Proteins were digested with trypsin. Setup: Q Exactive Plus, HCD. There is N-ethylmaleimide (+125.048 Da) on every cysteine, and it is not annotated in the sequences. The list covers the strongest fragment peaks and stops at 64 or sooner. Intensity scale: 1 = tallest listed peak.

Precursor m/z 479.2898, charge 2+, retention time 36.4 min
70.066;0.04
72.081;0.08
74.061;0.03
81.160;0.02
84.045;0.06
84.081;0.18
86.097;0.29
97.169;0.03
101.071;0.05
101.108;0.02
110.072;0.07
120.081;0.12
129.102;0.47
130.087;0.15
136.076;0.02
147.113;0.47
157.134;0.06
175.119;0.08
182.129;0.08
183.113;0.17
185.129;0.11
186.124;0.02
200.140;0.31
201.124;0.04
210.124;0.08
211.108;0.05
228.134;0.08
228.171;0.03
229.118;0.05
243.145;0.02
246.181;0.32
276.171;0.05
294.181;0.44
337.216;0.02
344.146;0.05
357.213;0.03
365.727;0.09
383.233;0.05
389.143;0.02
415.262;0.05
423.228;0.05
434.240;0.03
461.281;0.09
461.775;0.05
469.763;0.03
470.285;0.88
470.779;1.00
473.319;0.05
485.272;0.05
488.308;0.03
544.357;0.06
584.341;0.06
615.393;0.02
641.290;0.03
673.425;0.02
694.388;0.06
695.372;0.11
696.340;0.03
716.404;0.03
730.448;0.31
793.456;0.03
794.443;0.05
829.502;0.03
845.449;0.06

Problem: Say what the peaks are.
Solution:
147.113,y1
246.181,y2
488.308,y4
673.425,y6
337.216,y6 2+
730.448,y7
365.727,y7 2+
415.262,y8 2+
228.134,b2
129.102,y1-H2O
130.087,y1-NH3
228.171,y2-H2O
357.213,y3-H2O
210.124,b2-H2O
211.108,b2-NH3
694.388,b7-H2O
695.372,b7-NH3
793.456,b8-H2O
794.443,b8-NH3
101.071,a1
200.140,a2
470.285,precursor-H2O 2+
470.779,precursor-NH3 2+
186.124,GK internal
201.124,EV-CO internal
229.118,EV internal
243.145,GGK internal
72.081,imm(V)
84.045,imm(E-H2O)
84.081,imm(K-NH3)
86.097,imm(L/I)
101.108,imm(K)

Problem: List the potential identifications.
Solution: QVGGKLEVK - secure, 99%

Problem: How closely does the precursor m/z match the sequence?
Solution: The calculated m/z comes out at 479.2900, for an error of -0.5 ppm.

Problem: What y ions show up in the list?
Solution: y1, y2, y4, y6, y7 and y8.

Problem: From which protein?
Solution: Coiled-coil and C2 domain-containing protein 1-like (l(2)gd1, Q9VKJ9), residues 784 to 792.

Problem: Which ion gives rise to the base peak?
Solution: The ion precursor-NH3 2+ gives the peak at m/z 470.779; it corresponds to the whole peptide after loss of ammonia.